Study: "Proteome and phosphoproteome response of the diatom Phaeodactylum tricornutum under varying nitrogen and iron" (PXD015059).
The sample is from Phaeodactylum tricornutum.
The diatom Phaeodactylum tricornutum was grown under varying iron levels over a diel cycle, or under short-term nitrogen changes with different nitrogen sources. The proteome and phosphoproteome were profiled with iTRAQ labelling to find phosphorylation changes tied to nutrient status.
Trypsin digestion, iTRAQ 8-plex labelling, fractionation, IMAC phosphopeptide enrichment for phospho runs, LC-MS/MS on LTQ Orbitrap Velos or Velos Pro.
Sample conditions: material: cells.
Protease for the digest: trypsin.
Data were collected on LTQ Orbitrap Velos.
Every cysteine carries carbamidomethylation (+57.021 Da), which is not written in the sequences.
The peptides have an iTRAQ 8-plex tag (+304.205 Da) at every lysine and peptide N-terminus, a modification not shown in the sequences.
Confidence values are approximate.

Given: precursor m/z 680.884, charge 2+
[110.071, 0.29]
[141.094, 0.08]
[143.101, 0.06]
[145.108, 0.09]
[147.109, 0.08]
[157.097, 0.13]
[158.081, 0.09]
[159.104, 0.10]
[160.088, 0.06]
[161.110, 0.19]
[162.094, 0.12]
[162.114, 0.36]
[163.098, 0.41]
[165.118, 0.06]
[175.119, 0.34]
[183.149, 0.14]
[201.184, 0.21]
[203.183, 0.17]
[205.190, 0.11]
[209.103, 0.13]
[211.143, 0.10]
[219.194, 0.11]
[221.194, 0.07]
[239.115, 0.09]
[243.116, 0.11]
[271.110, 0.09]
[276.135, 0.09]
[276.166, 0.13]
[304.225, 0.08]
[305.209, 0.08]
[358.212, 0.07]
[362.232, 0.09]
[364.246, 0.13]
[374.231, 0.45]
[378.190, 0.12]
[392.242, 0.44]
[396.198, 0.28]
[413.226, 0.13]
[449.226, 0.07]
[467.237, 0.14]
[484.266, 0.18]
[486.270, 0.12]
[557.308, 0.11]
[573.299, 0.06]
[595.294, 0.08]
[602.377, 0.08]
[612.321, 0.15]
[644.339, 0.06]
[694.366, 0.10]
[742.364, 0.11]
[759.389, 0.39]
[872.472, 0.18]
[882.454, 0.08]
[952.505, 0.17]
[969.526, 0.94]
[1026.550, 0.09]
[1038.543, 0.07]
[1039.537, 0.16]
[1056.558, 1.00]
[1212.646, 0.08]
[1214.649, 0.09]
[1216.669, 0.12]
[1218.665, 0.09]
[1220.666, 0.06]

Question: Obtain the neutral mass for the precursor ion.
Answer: From (m/z − 1.00728) × 2 we get 1359.753 Da.

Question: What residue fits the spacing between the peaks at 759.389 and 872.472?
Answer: The separation is 113.083, consistent with leucine or isoleucine (L/I) at residue mass 113.084.

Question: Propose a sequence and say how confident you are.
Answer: SPIFQAHTR 99%

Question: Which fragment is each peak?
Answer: 969.526 is y8, 392.242 is b1, 759.389 is y6, 175.119 is y1, 110.071 is imm H, 396.198 is y3-NH3, 484.266 is y4, 872.472 is y7, 952.505 is y8-NH3, 612.321 is y5, 467.237 is y4-NH3, 276.166 is y2, 364.246 is a1, 413.226 is y3, 486.270 is int(PIFQ), 742.364 is y6-NH3, 557.308 is int(PIFQA), 694.366 is int(PIFQAH), 602.377 is b3, 595.294 is y5-NH3, 358.212 is int(PIF)

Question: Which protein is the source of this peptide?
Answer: 60S ribosomal protein L8 (PTTT1_LOCUS7106, A0A8J9X1P9), residues 7 to 15.

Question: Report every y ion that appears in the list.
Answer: y1, y2, y3, y4, y5, y6, y7 and y8.